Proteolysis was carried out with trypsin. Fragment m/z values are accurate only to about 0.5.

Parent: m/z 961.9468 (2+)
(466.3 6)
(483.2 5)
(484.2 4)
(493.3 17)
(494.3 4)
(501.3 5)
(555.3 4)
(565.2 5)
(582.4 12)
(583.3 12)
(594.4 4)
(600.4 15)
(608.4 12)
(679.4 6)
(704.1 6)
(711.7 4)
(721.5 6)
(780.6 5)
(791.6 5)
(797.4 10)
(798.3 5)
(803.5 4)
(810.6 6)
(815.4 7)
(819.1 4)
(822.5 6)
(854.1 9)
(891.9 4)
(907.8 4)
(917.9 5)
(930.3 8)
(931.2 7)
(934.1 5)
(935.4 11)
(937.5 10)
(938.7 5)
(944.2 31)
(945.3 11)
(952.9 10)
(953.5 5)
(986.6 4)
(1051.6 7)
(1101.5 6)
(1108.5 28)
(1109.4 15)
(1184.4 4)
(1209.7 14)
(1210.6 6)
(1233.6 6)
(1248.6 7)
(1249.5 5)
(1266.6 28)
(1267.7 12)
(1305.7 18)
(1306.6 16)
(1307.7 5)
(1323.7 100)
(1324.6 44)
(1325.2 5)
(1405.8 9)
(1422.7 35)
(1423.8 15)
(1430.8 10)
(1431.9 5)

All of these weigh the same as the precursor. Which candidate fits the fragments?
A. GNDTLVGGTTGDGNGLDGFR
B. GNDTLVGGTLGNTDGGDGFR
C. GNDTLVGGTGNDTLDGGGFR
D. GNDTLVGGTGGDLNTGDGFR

Candidate C. Matches among the b and y ions: 11 for A, 13 for B, 19 for C and 12 for D.

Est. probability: 99%
Fragment matches:
mz,ion
493.3,y5
608.4,y6
721.5,y7
822.5,y8
937.5,y9
1051.6,y10
1108.5,y11
1209.7,y12
1266.6,y13
1323.7,y14
1422.7,y15
819.1,y17 2+
501.3,b5
600.4,b6
815.4,b9
986.6,b11
1101.5,b12
1430.8,b15
1248.6,y13-H2O
1305.7,y14-H2O
1405.8,y15-NH3
483.2,b5-H2O
582.4,b6-H2O
797.4,b9-H2O
952.9,precursor-H2O 2+
494.3,y5 M+1
798.3,b9-H2O M+1
938.7,y9 M+1
1109.4,y11 M+1
1210.6,y12 M+1
1267.7,y13 M+1
1324.6,y14 M+1
1423.8,y15 M+1
1431.9,b15 M+1